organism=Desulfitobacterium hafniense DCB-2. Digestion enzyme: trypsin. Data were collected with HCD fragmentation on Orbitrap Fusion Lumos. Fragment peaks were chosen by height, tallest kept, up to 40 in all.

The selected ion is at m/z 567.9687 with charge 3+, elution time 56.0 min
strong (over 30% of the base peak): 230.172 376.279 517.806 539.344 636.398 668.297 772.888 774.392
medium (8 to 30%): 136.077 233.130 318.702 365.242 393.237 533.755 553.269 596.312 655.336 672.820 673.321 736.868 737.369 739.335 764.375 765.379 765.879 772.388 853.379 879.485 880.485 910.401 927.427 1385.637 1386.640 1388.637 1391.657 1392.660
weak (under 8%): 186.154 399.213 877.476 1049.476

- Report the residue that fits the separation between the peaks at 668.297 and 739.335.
  The match is alanine (A): gap 71.038, residue mass 71.037.

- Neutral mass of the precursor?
  Neutral mass: 1700.884 Da; formula: (m/z − 1.00728) × 3.

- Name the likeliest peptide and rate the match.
  [+229.1629]-YC[+57.0215]DANGRPYK[+229.1629]
Certainty: near certain

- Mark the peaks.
  136.077 immonium Y, 230.172 cleaved tag, 318.702 y3²⁺, 365.242 a1, 376.279 y1, 393.237 b1, 399.213 int. ANGR, 517.806 y7²⁺, 533.755 b7²⁺, 539.344 y2, 553.269 b2, 636.398 y3, 655.336 y9²⁺, 668.297 b3, 739.335 b4, 853.379 b5, 910.401 b6, 1049.476 b7-NH3

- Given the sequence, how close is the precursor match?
  A theoretical m/z of 567.9643 puts the error at +7.8 ppm.

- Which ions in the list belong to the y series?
  y1, y2, y3, y7 and y9.

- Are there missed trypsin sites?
  No site was missed.

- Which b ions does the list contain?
  b1, b2, b3, b4, b5, b6 and b7.